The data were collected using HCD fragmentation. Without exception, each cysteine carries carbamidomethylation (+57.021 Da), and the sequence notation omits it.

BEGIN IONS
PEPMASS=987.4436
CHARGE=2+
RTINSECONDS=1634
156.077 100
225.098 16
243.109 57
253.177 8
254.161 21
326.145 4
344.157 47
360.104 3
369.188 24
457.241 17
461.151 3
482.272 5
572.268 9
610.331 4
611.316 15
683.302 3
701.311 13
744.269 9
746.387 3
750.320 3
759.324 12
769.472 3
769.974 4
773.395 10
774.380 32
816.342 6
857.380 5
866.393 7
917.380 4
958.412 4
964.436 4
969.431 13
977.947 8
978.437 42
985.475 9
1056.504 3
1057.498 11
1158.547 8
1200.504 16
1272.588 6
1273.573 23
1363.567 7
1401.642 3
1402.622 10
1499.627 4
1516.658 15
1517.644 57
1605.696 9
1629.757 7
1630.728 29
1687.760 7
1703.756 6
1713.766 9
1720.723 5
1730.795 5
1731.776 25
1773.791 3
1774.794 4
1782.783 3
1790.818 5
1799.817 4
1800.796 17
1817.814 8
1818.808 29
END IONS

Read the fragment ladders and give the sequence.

Converting the precursor at m/z 987.4436 (2+) to neutral mass gives 1972.873 Da.

y ladder, starting at 19.018 for water plus a proton, read from the C-terminus:
y1 156.077: +137.059 = H
y2 243.109: +87.032 = S
y3 344.157: +101.048 = T
y4 457.241: +113.084 = L/I
y5 572.268: +115.027 = D
y6 701.311: +129.043 = E
y7 816.342: +115.031 = D
y8 917.380: +101.038 = T
y(n) 1200.504: +283.124 = a gap that could be P + W
y(n) 1363.567: +163.063 = Y
y(n) 1605.696: +242.129 = a gap that could be E + L/I, or K + N
y(n) 1720.723: +115.027 = D
What remains between the final y ion and the whole peptide (MH+)? 253.16 = a gap that could be P + R

From the N-terminus, the b series, with one proton (1.007) as its origin:
b2 254.161: +253.154 = a gap that could be P + R
b3 369.188: +115.027 = D
b4 482.272: +113.084 = L/I
b5 611.316: +129.044 = maybe E
b6 774.380: +163.064 = Y
b(n) 1057.498: +283.118 = a gap that could be P + W
b(n) 1158.547: +101.049 = T
b(n) 1273.573: +115.026 = D
b(n) 1402.622: +129.049 = E
b(n) 1517.644: +115.022 = D
b(n) 1630.728: +113.084 = L/I
b(n) 1731.776: +101.048 = T
b(n) 1818.808: +87.032 = S
Difference between MH+ less water and the last b ion: 137.06 = H

So far the sequence reads [253.154 Da]DL[129.044 Da]Y[283.118 Da]TDEDLTSH, with masses in place of the unread parts. Any L could be I.

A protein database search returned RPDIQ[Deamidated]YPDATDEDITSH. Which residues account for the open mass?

253.154: RP, 253.154 by calculation
129.044: Q[Deamidated], 129.043 by calculation
283.118: PDA, 283.117 by calculation
The peptide's calculated mass is 1972.865 Da.

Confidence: near certain, 99%
Peaks accounted for: 156.077 (y1+), 225.098 (y2-H2O+), 243.109 (y2+), 254.161 (b2+), 326.145 (y3-H2O+), 344.157 (y3+), 360.104 (int(DED)), 369.188 (b3+), 457.241 (y4+), 461.151 (int(TDED)), 482.272 (b4+), 572.268 (y5+), 611.316 (b5+), 683.302 (y6-H2O+), 701.311 (y6+), 746.387 (a6+), 750.320 (b13-H2O++), 759.324 (b13++), 774.380 (b6+), 816.342 (y7+), 857.380 (b15-H2O++), 866.393 (b15++), 917.380 (y8+), 969.431 (b8-NH3+), 978.437 (parent-H2O++), 1057.498 (b9+), 1158.547 (b10+), 1200.504 (y11+), 1273.573 (b11+), 1363.567 (y12+), 1402.622 (b12+), 1499.627 (b13-H2O+), 1517.644 (b13+), 1605.696 (y14+), 1630.728 (b14+), 1713.766 (b15-H2O+), 1720.723 (y15+), 1731.776 (b15+), 1790.818 (a16+), 1800.796 (b16-H2O+), 1818.808 (b16+)